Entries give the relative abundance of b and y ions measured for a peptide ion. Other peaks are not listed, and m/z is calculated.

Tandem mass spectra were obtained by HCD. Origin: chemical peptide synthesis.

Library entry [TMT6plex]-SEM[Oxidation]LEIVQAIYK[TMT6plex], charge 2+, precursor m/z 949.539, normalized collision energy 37
<peaks>
> 317.202(25) b1
> 376.276(78) y1
> 446.245(52) b2
> 539.339(100) y2
> 593.280(16) b3
> 652.423(45) y3
> 706.364(9) b4
> 723.460(50) y4
> 835.407(38) b5
> 851.519(49) y5
> 948.491(27) b6
> 950.587(49) y6
> 1047.559(16) b7
> 1063.671(26) y7
> 1175.618(11) b8
> 1192.714(18) y8
> 1246.655(12) b9
> 1305.798(9) y9
> 1359.739(5) b10
> 1522.802(1) b11
</peaks>

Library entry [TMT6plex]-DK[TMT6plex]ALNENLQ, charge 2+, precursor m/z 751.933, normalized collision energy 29
<peaks>
> 147.076(14) y1
> 260.160(8) y2
> 345.197(11) b1
> 374.203(1) y3
> 443.792(7) b4++
> 500.813(14) b5++
> 565.335(31) b6++
> 622.356(100) b7++
> 678.898(44) b8++
> 702.455(2) b2
> 773.492(3) b3
> 886.576(2) b4
> 1000.619(3) b5
> 1129.662(2) b6
> 1158.668(2) y8
> 1243.705(4) b7
> 1356.789(1) b8
</peaks>

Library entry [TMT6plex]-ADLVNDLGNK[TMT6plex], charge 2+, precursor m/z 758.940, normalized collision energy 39
<peaks>
> 301.207(21) b1
> 376.276(23) y1
> 416.234(100) b2
> 490.319(10) y2
> 529.318(35) b3
> 547.340(23) y3
> 628.387(17) b4
> 660.424(27) y4
> 742.430(6) b5
> 775.451(6) y5
> 857.457(27) b6
> 889.494(11) y6
> 970.541(4) b7
> 988.562(5) y7
> 1027.562(2) b8
> 1101.646(5) y8
> 1141.605(2) b9
> 1216.673(2) y9
</peaks>

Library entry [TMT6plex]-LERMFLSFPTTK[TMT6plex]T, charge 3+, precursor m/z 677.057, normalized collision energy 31
<peaks>
> 314.703(14) b3++
> 340.213(2) y4++
> 343.254(4) b1
> 380.223(5) b4++
> 388.739(69) y5++
> 453.757(10) b5++
> 462.274(8) y6++
> 472.297(6) b2
> 477.323(17) y2
> 510.299(13) b6++
> 553.815(39) b7++
> 578.371(24) y3
> 627.349(68) b8++
> 675.876(10) b9++
> 679.419(32) y4
> 726.400(8) b10++
> 776.472(100) y5
> 776.923(5) b11++
> 906.507(4) b5
> 923.540(10) y6
> 1010.572(9) y7
> 1019.591(3) b6
> 1106.623(9) b7
> 1253.691(13) b8
</peaks>

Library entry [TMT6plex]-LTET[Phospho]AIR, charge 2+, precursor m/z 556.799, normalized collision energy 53
<peaks>
> 175.119(100) y1
> 288.203(7) y2
> 343.254(37) b1
> 359.240(8) y3
> 444.302(27) b2
> 573.345(16) b3
</peaks>

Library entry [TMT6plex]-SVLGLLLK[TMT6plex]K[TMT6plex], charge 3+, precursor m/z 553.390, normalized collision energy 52
<peaks>
> 317.202(100) b1
> 367.270(1) y2++
> 376.276(52) y1
> 416.271(67) b2
> 423.812(2) y3++
> 480.355(3) y4++
> 529.355(31) b3
> 565.407(3) y6++
> 586.376(81) b4
> 621.949(2) y7++
> 699.460(37) b5
> 733.534(8) y2
> 812.544(15) b6
> 846.618(4) y3
> 925.628(4) b7
> 959.702(3) y4
> 1242.891(1) y7
</peaks>

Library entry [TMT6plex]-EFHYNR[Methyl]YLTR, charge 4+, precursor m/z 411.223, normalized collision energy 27
<peaks>
> 175.119(3) y1
> 276.167(2) y2
> 322.174(12) b3++
> 359.213(25) b1
> 361.719(1) y5++
> 364.193(2) b6+++
> 379.537(18) y8+++
> 389.251(3) y3
> 403.705(2) b4++
> 418.741(23) y6++
> 428.560(16) y9+++
> 456.242(1) b8+++
> 460.727(1) b5++
> 500.272(100) y7++
> 506.281(32) b2
> 552.314(3) y4
> 568.802(10) y8++
> 642.336(2) y9++
> 643.340(5) b3
</peaks>

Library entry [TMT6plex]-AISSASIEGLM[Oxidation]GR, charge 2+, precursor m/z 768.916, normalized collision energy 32
<peaks>
> 175.119(19) y1
> 232.140(16) y2
> 301.207(100) b1
> 379.176(3) y3
> 414.291(75) b2
> 475.242(2) y9++
> 501.323(27) b3
> 549.281(35) y5
> 588.355(24) b4
> 659.393(27) b5
> 678.324(5) y6
> 746.425(41) b6
> 791.408(5) y7
> 859.509(26) b7
> 878.440(10) y8
> 949.477(6) y9
> 988.551(68) b8
> 1036.509(8) y10
> 1045.573(42) b9
> 1123.541(31) y11
> 1158.657(25) b10
> 1236.625(20) y12
> 1305.692(3) b11
> 1362.714(3) b12
</peaks>

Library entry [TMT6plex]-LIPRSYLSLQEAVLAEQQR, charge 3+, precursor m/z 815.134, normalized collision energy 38
<peaks>
> 175.119(55) y1
> 303.178(11) y2
> 343.254(80) b1
> 355.250(12) b4++
> 398.766(4) b5++
> 431.236(32) y3
> 456.338(100) b2
> 480.297(5) b6++
> 536.839(7) b7++
> 560.279(14) y4
> 580.355(20) b8++
> 631.316(31) y5
> 636.898(15) b9++
> 700.927(36) b10++
> 709.492(1) b4
> 744.400(45) y6
> 765.448(69) b11++
> 796.524(2) b5
> 800.967(44) b12++
> 843.468(26) y7
> 850.501(15) b13++
> 914.505(41) y8
> 942.561(23) b15++
> 959.588(3) b6
> 994.532(5) y17++
> 1043.548(26) y9
> 1051.074(2) y18++
> 1072.672(3) b7
> 1159.704(7) b8
> 1171.607(15) y10
> 1272.788(7) b9
> 1284.691(8) y11
> 1371.723(14) y12
> 1400.846(5) b10
> 1484.807(3) y13
> 1529.889(4) b11
> 1600.926(3) b12
> 1647.870(2) y14
> 1734.902(2) y15
</peaks>

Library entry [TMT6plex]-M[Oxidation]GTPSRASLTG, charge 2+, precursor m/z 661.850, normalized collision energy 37
<peaks>
> 177.087(26) y2
> 290.171(3) y3
> 377.203(10) y4
> 434.227(3) b2
> 438.234(9) b6++
> 473.751(2) y10++
> 517.269(7) b8++
> 535.275(23) b3
> 573.811(4) b9++
> 604.341(9) y6
> 624.334(7) b10++
> 632.328(3) b4
> 691.373(4) y7
> 719.360(5) b5
> 788.426(100) y8
> 889.474(13) y9
> 946.498(83) y10
> 1146.614(1) b9
</peaks>

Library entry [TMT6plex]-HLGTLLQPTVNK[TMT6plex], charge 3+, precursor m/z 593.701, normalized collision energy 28
<peaks>
> 319.695(14) b4++
> 367.229(24) b1
> 376.237(47) b5++
> 376.276(6) y1
> 394.247(68) y5++
> 432.779(32) b6++
> 458.277(2) y6++
> 480.313(4) b2
> 490.319(42) y2
> 496.808(58) b7++
> 537.335(2) b3
> 545.335(2) b8++
> 589.387(22) y3
> 595.858(2) b9++
> 638.382(14) b4
> 690.435(14) y4
> 751.466(28) b5
> 787.488(100) y5
> 864.550(32) b6
> 915.546(4) y6
> 992.609(33) b7
</peaks>

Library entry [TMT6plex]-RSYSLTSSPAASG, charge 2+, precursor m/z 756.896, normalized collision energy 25
<peaks>
> 163.071(5) y2
> 234.108(4) y3
> 386.271(1) b1
> 402.198(30) y5
> 469.269(2) b6++
> 489.230(4) y6
> 512.785(2) b7++
> 556.301(14) b8++
> 604.827(4) b9++
> 636.367(1) b3
> 640.346(58) b10++
> 675.864(100) b11++
> 677.310(1) y8
> 719.380(55) b12++
> 723.399(1) b4
> 836.483(3) b5
> 937.530(2) b6
> 1024.562(3) b7
> 1111.594(13) b8
> 1279.684(3) b10
> 1350.721(2) b11
</peaks>

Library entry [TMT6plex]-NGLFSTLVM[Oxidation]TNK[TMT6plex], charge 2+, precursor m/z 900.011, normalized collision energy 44
<peaks>
> 344.213(55) b1
> 376.276(42) y1
> 401.235(100) b2
> 490.319(53) y2
> 514.319(82) b3
> 591.366(18) y3
> 661.387(42) b4
> 748.419(39) b5
> 849.467(42) b6
> 962.551(20) b7
> 1061.619(7) b8
</peaks>